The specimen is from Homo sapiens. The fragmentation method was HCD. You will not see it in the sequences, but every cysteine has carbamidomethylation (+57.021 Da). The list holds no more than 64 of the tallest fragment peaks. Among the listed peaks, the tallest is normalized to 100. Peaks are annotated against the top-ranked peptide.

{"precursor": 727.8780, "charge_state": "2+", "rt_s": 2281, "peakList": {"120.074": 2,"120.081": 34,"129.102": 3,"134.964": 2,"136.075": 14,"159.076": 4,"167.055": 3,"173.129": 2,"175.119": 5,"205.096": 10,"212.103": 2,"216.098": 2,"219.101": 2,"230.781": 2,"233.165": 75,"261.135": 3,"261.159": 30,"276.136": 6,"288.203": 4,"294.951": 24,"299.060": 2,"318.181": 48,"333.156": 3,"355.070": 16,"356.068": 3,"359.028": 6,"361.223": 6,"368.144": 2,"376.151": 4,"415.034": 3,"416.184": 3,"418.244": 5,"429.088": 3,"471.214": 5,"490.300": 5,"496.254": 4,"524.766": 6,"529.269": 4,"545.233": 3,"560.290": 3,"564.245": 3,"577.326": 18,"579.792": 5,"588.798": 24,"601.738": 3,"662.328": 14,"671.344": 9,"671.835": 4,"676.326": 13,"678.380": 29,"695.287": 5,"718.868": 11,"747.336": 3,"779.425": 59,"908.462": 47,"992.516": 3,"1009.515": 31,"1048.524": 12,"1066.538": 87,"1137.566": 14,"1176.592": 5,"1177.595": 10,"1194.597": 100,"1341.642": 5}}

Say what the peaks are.
1194.597 -> y12, 1066.538 -> y10, 233.165 -> a2, 779.425 -> y7, 318.181 -> b3, 908.462 -> y8, 120.081 -> Imm-F, 1009.515 -> y9, 261.159 -> b2, 678.380 -> y6, 588.798 -> y12-H2O 2+, 577.326 -> y5, 662.328 -> y13-H2O 2+, 1137.566 -> y11, 676.326 -> b7, 1048.524 -> y10-H2O, 718.868 -> precursor-H2O 2+, 205.096 -> int. FG, 671.344 -> y13 2+, 276.136 -> int. FGA, 524.766 -> y10-H2O 2+, 1341.642 -> y13, 490.300 -> y4, 1176.592 -> y12-H2O, 175.119 -> y1, 529.269 -> b6-H2O, 288.203 -> y2, 159.076 -> int. GT, 496.254 -> y9-H2O 2+, 333.156 -> int. FGAG, 560.290 -> y11-H2O 2+

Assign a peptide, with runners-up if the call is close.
{"LFGAGTETTSTTLR": 0.99}

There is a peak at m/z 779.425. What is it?
At m/z 779.425: y7, corresponding to the last 7 residues (TTSTTLR), charge 1+.

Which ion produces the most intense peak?
The peak at m/z 1194.597 belongs to y12, i.e. the last 12 residues (GAGTETTSTTLR), charge 1+.

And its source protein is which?
Cytochrome P450 2C9 (CYP2C9, P11712), residues 294 to 307.